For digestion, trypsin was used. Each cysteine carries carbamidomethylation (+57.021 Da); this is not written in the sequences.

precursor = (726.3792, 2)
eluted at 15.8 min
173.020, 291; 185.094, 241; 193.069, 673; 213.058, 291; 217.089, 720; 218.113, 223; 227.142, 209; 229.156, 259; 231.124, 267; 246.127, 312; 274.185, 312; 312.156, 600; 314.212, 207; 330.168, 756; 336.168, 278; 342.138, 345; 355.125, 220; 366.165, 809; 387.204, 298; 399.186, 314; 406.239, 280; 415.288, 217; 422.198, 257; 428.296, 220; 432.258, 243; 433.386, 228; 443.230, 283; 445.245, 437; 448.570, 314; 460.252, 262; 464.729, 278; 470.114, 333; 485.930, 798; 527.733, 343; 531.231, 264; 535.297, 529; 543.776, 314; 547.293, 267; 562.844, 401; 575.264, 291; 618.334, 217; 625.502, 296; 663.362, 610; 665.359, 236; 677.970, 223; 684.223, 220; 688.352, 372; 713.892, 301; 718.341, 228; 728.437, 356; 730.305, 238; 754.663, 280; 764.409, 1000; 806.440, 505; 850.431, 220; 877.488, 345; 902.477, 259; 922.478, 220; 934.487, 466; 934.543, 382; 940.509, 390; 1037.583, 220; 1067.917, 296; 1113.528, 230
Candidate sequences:
1. DTLSTGLTGALGM(+15.99)AK | 0.99
Molecular formula: C60H106N16O23S
Calculated mass: 1450.7337 Da
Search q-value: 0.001
Neutral mass: 1450.744 Da
Stretches of unproven order: D1-T2, S4-T5, G9-A10, L11-K15
Labelled peaks: {"b3-H2O": 312.156, "b3": 330.168, "b4-H2O": 399.186, "y5": 535.297, "b6": 575.264, "y13(2+)": 618.334, "y7": 663.362, "b7": 688.352, "y8": 764.409, "y9": 877.488, "y10": 934.487}